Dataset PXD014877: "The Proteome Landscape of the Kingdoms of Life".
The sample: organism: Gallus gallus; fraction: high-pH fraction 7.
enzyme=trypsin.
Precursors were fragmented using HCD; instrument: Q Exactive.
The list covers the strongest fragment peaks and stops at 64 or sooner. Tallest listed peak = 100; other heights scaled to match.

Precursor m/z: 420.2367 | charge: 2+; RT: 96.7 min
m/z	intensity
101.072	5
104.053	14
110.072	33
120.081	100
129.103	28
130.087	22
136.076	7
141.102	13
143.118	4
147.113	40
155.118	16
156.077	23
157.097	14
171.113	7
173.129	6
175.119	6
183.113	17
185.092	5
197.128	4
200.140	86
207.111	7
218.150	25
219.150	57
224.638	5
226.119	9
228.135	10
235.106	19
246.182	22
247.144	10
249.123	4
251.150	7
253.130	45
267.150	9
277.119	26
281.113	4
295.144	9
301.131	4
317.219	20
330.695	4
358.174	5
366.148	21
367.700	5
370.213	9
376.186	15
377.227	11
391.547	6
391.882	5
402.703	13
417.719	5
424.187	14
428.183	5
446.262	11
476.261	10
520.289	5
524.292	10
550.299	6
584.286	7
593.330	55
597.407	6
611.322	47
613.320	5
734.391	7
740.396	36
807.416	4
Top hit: VFFEVAK [55%]; else FVFEAVK [45%]
Neutral mass: 838.459 Da
What each peak is (top candidate):
- imm(F), 120.081
- y1-H2O, 129.103
- y1-NH3, 130.087
- y1, 147.113
- y2-H2O, 200.140
- y2, 218.150
- a2, 219.150
- b2, 247.144
- y3, 317.219
- int. FEV-H2O, 358.174
- int. FEV, 376.186
- int. FFE, 424.187
- y4, 446.262
- y5, 593.330
- y6, 740.396